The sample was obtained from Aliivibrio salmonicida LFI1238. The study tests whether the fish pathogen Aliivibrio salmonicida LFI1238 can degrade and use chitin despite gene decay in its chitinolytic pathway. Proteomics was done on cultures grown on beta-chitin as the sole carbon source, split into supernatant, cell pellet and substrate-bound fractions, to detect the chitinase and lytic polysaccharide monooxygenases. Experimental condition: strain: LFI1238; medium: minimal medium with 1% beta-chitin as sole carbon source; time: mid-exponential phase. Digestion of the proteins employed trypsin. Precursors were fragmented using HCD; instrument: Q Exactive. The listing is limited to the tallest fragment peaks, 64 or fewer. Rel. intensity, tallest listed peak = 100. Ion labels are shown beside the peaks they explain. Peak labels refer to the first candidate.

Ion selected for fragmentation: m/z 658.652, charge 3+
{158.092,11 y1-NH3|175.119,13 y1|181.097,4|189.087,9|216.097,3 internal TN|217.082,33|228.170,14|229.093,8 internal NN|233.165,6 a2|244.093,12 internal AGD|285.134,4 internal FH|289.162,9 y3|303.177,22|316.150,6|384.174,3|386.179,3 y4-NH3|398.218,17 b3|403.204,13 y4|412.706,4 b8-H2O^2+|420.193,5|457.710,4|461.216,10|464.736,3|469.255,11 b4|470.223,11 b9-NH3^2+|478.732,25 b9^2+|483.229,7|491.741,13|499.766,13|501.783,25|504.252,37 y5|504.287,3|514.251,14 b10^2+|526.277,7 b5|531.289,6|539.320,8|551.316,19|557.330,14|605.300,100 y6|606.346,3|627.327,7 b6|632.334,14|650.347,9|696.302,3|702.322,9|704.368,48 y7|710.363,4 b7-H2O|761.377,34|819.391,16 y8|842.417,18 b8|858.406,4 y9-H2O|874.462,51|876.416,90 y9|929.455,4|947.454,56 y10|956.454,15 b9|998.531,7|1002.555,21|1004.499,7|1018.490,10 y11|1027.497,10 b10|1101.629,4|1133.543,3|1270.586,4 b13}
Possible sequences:
#1 IFHAGTTNNAAGDVTTNGGR (prob. 0.99)
Modifications: none
Backbone bonds with an ion: 15 of 19
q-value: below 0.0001
Protein: Phosphoribosylamine--glycine ligase (purD, B6ENA9)
Residues: 363-382
Species: Aliivibrio salmonicida
Neutral mass: 1972.934 Da
Stretches of unproven order: I1-H3, T7-N8
Likely interfering peptide: SEVKLETVEQR (2+, m/z 659.35): b2 217.082, y2 303.177, b3 316.150, y4 531.289, b5 557.330, y5 632.334, y6 761.377, y7 874.462, y8 1002.555, y9 1101.629